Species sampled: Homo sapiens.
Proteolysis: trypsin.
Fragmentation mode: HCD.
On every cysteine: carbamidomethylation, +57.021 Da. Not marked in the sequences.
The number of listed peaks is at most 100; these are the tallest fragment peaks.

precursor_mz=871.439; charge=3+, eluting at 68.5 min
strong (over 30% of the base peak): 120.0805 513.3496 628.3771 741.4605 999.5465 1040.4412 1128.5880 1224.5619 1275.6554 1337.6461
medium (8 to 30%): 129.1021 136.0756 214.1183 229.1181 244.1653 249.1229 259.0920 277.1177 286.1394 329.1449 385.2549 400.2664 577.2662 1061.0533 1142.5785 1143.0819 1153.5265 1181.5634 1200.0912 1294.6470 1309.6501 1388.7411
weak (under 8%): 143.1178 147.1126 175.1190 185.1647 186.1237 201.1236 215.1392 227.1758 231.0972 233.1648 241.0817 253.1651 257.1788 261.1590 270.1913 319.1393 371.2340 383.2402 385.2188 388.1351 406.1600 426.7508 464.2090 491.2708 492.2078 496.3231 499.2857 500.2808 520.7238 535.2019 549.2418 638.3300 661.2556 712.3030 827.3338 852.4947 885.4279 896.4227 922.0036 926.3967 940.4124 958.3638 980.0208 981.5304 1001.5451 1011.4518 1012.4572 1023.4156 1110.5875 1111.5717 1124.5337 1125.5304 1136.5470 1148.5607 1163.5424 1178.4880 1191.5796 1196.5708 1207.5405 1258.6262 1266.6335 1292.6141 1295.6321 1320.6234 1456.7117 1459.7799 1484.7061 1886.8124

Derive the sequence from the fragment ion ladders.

Neutral mass 2611.295 Da (precursor m/z 871.439, 3+).

Start at 19.018 (water plus a proton) and follow the y series from the C-terminus:
y1 147.1126: +128.0948 = K
y2 244.1653: +97.0527 = P
y3 400.2664: +156.1011 = R
y4 513.3496: +113.0832 = L/I
y5 628.3771: +115.0275 = D
y6 741.4605: +113.0834 = L/I
y8 999.5465: +258.0860 = maybe E + E
y9 1128.5880: +129.0415 = E
y10 1275.6554: +147.0674 = F
y11 1388.7411: +113.0857 = L/I
y12 1459.7799: +71.0388 = A
Last y ion to MH+: 1152.52 = an open gap

b ions: N-terminus first, starting mass one proton (1.007):
b2 214.1183: +213.1110 = a gap (could be G + R, or N + V, in either order)
b3 329.1449: +115.0266 = D
b4 492.2078: +163.0629 = Y
b(n) 926.3967: +434.1889 = an open gap
b(n) 1040.4412: +114.0445 = N
b(n) 1153.5265: +113.0853 = L/I
b(n) 1224.5619: +71.0354 = A
b(n) 1337.6461: +113.0842 = L/I
b(n) 1484.7061: +147.0600 = F

That gives {213.1110}DY{434.1889}NLALFE{258.0860}LDLRPK; these steps do not settle the rest. Any L could be I.

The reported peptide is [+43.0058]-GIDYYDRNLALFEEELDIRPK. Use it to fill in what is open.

Gap 213.1110 -> [+43.0058]-GI (213.111)
Gap 434.1889 -> YDR (434.191)
Gap 258.0860 -> EE (258.085)
The whole peptide comes to 2611.292 Da, against 2611.295 measured.

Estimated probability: 99%
Explained peaks: {"120.0805": "imm(F)", "129.1021": "y1-H2O", "136.0756": "imm(Y)", "147.1126": "y1", "186.1237": "a2", "201.1236": "int(ID-CO)", "214.1183": "b2", "229.1181": "int(ID)", "231.0972": "int(EE-CO)", "233.1648": "int(LF-CO)", "241.0817": "int(EE-H2O)", "244.1653": "y2", "249.1229": "int(FE-CO)", "257.1788": "y4²⁺", "259.0920": "int(EE)", "261.1590": "int(LF)", "270.1913": "int(IR)", "277.1177": "int(FE)", "329.1449": "b3", "371.2340": "y6²⁺", "383.2402": "y3-NH3", "385.2188": "int(DIR)", "388.1351": "int(EEE)", "400.2664": "y3", "406.1600": "int(FEE)", "426.7508": "y7-H2O²⁺", "491.2708": "y8-H2O²⁺", "492.2078": "b4", "496.3231": "y4-NH3", "500.2808": "y8²⁺", "513.3496": "y4", "520.7238": "b8²⁺", "535.2019": "int(FEEE)", "549.2418": "int(YDRN)", "577.2662": "b9²⁺", "628.3771": "y5", "638.3300": "y10²⁺", "741.4605": "y6", "852.4947": "y7-H2O", "922.0036": "y15²⁺", "926.3967": "b7", "981.5304": "y8-H2O", "999.5465": "y8", "1023.4156": "b8-NH3", "1040.4412": "b8", "1061.0533": "y17²⁺", "1125.5304": "a9", "1128.5880": "y9", "1142.5785": "y18²⁺", "1143.0819": "y18²⁺+i", "1153.5265": "b9", "1191.5796": "y19-NH3²⁺", "1196.5708": "a10", "1200.0912": "y19²⁺", "1207.5405": "b10-NH3", "1224.5619": "b10", "1258.6262": "y10-NH3", "1275.6554": "y10", "1309.6501": "a11", "1320.6234": "b11-NH3", "1337.6461": "b11", "1388.7411": "y11", "1456.7117": "a12", "1459.7799": "y12", "1484.7061": "b12"}